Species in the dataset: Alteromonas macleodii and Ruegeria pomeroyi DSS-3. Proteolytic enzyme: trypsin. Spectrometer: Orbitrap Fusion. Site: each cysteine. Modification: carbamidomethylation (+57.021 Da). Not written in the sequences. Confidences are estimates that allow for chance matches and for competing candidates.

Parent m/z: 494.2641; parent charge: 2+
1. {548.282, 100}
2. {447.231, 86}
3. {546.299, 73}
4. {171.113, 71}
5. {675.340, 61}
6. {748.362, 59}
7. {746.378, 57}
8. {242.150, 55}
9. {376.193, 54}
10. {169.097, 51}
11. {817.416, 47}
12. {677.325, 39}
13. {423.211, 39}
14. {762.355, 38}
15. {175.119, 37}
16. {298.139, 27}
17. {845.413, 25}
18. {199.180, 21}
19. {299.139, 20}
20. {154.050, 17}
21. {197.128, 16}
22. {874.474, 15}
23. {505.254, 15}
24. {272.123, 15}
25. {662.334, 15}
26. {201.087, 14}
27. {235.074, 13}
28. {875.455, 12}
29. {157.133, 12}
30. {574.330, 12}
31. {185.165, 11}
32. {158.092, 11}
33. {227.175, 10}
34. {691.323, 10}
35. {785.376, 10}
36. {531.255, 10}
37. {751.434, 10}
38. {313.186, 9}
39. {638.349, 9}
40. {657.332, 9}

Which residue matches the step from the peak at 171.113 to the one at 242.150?
The interval measures 71.037 and matches alanine (A), residue mass 71.037.

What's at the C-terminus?
R = arginine.

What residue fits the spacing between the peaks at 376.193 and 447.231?
The observed gap, 71.038, agrees with the residue mass of alanine (A), 71.037.

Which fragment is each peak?
y1 +R: 175.119
y4 +GSG: 376.193
y5 +A: 447.231
y6 +V: 546.299
y7 +E: 675.340
y8 +A: 746.378
y9 +A: 817.416
b2 +GL: 171.113
b3 +A: 242.150
b4 +A: 313.186
y1-NH3: 158.092
y7-H2O: 657.332
int. AE: 201.087
int. AAE: 272.123

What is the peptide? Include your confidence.
GLAAEVAGSGR 0.99

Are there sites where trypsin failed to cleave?
Missed cleavages: none.

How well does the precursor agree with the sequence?
The error is -0.9 ppm, given a calculated m/z of 494.2645.

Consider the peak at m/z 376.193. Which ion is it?
m/z 376.193 corresponds to y4, i.e. the last 4 residues (GSGR), charge 1+.